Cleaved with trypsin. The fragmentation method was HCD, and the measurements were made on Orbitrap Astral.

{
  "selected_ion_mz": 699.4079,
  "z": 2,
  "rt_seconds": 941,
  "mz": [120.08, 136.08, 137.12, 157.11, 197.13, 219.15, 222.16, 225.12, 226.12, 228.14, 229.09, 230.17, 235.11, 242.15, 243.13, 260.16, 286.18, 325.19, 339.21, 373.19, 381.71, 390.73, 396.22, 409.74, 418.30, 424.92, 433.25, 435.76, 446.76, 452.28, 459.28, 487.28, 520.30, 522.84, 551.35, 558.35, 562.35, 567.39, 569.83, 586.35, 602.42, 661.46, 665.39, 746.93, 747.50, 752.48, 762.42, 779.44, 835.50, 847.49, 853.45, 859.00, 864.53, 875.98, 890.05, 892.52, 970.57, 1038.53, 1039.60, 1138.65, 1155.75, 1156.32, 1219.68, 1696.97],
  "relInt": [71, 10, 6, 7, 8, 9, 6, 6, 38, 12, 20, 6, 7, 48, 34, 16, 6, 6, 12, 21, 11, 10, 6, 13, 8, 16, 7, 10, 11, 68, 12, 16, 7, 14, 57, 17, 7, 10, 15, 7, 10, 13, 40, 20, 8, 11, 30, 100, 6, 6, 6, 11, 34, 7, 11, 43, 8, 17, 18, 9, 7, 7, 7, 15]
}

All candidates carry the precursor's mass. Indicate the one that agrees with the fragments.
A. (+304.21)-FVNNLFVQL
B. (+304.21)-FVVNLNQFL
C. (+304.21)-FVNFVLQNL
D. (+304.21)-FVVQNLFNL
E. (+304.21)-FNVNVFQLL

A, namely (+304.21)-FVNNLFVQL.

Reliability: 99%
Assigned peaks:
y2 260.16
b1 452.28
b2 551.35
b3 665.39
b4 779.44
b5 892.52
b6 1039.60
b7 1138.65
y2-H2O 242.15
y2-NH3 243.13
b4-NH3 762.42
internal-NL 228.14
internal-NN 229.09
immonium F 120.08